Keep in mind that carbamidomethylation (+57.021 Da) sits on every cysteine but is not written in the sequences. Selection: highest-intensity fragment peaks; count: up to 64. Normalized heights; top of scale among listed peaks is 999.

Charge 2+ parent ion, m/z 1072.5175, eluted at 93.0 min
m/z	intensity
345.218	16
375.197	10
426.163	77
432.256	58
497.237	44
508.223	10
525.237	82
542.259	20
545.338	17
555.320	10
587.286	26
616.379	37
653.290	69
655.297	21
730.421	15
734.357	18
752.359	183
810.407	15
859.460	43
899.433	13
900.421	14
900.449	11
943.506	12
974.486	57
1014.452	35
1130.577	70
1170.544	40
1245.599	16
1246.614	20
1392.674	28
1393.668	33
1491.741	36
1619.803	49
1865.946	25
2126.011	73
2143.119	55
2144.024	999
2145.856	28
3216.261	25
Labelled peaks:
m/z 345.218: y(3) +LGR
m/z 432.256: y(4) +S
m/z 545.338: y(5) +L
m/z 616.379: y(6) +A
m/z 730.421: y(7) +N
m/z 859.460: y(8) +E
m/z 974.486: y(9) +D
m/z 1130.577: y(11) +GV
m/z 1245.599: y(12) +D
m/z 1392.674: y(13) +F
m/z 1491.741: y(14) +V
m/z 1619.803: y(15) +Q
m/z 810.407: y(15)^2+
m/z 1865.946: y(17) +FV
m/z 426.163: b(3) +YDF
m/z 525.237: b(4) +V
m/z 653.290: b(5) +Q
m/z 752.359: b(6) +V
m/z 899.433: b(7) +F
m/z 1014.452: b(8) +D
m/z 1170.544: b(10) +GV
m/z 734.357: b(6)-H2O
m/z 497.237: a(4)
m/z 2144.024: prec
m/z 1393.668: y(13) 13C
Hits:
#1 YDFVQVFDGVDENALSLGR (confidence 99%)
Mods: none; Formula: C96H142N24O32; Calculated monoisotopic mass: 2143.0222 Da; Mass error: -0.8 ppm; Intensity explained: 86%; Bond coverage: 14 of 18; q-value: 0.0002

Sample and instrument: Digestion: trypsin. Source instrument: timsTOF Pro.